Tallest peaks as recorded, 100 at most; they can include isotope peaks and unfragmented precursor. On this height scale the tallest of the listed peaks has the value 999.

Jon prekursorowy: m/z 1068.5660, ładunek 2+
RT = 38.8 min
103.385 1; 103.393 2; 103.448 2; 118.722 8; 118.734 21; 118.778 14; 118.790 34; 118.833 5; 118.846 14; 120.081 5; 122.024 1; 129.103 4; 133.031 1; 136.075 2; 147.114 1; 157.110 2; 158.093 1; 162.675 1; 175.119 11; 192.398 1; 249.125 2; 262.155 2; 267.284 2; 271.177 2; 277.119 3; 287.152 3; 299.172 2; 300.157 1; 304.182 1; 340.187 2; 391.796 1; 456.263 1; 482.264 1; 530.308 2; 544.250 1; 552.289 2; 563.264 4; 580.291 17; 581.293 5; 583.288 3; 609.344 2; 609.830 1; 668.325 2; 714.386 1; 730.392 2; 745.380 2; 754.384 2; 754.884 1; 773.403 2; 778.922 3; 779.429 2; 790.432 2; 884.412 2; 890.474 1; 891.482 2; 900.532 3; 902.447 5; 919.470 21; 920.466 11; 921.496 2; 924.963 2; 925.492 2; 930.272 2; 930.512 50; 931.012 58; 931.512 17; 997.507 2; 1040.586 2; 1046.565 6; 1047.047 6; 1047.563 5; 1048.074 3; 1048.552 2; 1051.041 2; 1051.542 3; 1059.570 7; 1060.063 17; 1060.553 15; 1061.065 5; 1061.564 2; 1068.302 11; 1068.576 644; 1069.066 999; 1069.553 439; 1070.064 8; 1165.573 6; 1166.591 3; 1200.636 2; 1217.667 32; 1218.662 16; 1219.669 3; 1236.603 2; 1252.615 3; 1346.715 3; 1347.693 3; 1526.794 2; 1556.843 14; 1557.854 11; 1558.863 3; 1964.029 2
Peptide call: FEFRPLEPGYGLTVGNALR (99%)
Mods: none | Chemical formula: C99H150N26O27 | Mass error: +0.5 ppm | Share of listed intensity explained: 14% | Cleavages seen: 10 of 18 | Residues the ladder does not order: F1-E2, F3-R4, P8-Y10, G11-T13, G15-A17
Annotated peaks:
y1 +R: 175.119
y5: 530.308
y9: 900.532
y12 +PGY: 1217.667
y12²⁺: 609.344
y13 +E: 1346.715
y14²⁺ +L: 730.392
y15 +P: 1556.843
y15²⁺: 778.922
y17²⁺ +FR: 930.512
b2 +FE: 277.119
b4 +FR: 580.291
b6 +PL: 790.432
b7 +E: 919.470
b10 +PGY: 1236.603
b13²⁺ +GLT: 754.384
b17²⁺: 924.963
y1-H2O: 157.110
y1-NH3: 158.093
y2-NH3: 271.177
y4-NH3: 456.263
y10-NH3: 1046.565
y11-NH3²⁺: 552.289
y12-NH3: 1200.636
y17-H2O²⁺: 921.496
b4-NH3: 563.264
b6-NH3: 773.403
b7-NH3: 902.447
b13-H2O²⁺: 745.380
a2: 249.125
precursor-H2O²⁺: 1059.570
precursor-NH3²⁺: 1060.063
internal NAL: 299.172
internal PLE: 340.187
Imm-F: 120.081
Imm-Y: 136.075
b4+i: 581.293
b13²⁺+i: 754.884
y15²⁺+i: 779.429
b7+i: 920.466
y17²⁺+i: 931.012
y17²⁺+2i: 931.512
y10-NH3+i: 1047.563
y12+i: 1218.662
y12+2i: 1219.669
y15+i: 1557.854
y15+2i: 1558.863

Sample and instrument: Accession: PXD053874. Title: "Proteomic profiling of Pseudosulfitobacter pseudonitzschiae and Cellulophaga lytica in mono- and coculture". The study's record names Cellulophaga lytica and Pseudosulfitobacter pseudonitzschiae. The sample: material: cells from agar colonies; medium: RMAR agar (1.2% agar). Proteins were digested with trypsin. Instrument: Orbitrap Exploris 480 (fragmentation by HCD).